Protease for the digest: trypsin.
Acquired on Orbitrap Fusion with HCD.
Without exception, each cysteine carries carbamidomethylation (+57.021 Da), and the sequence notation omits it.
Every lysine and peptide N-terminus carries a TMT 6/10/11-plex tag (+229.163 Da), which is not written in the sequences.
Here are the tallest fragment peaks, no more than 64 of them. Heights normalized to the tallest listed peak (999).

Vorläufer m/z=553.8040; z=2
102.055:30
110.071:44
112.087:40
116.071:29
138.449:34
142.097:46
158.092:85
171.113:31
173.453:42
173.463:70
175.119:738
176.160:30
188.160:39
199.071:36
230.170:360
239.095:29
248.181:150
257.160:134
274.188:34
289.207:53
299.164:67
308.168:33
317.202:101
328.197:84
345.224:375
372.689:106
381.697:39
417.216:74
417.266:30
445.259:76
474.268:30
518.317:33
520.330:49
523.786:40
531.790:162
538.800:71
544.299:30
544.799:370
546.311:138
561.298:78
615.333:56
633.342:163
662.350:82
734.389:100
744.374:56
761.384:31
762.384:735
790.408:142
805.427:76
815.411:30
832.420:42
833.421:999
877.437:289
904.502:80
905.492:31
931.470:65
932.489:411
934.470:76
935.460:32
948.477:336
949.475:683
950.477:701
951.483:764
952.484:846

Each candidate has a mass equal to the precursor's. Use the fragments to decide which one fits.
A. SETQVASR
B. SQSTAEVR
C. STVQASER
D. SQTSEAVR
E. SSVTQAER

Candidate D: SQTSEAVR.

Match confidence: 0.99
Peak annotations: 833.421 = b6 | 175.119 = y1 | 762.384 = b5 | 932.489 = b7 | 345.224 = y3 | 544.799 = precursor-H2O 2+ | 230.170 = cleaved tag | 633.342 = b4 | 790.408 = y7 | 546.311 = b3 | 257.160 = y2-NH3 | 317.202 = b1 | 734.389 = a5 | 158.092 = y1-NH3 | 328.197 = y3-NH3 | 662.350 = y6 | 561.298 = y5 | 445.259 = b2 | 805.427 = a6 | 615.333 = b4-H2O | 744.374 = b5-H2O | 289.207 = a1 | 112.087 = imm(R-NH3) | 274.188 = y2 | 518.317 = a3 | 171.113 = int. AV | 815.411 = b6-H2O | 102.055 = imm(E) | 417.266 = a2 | 474.268 = y4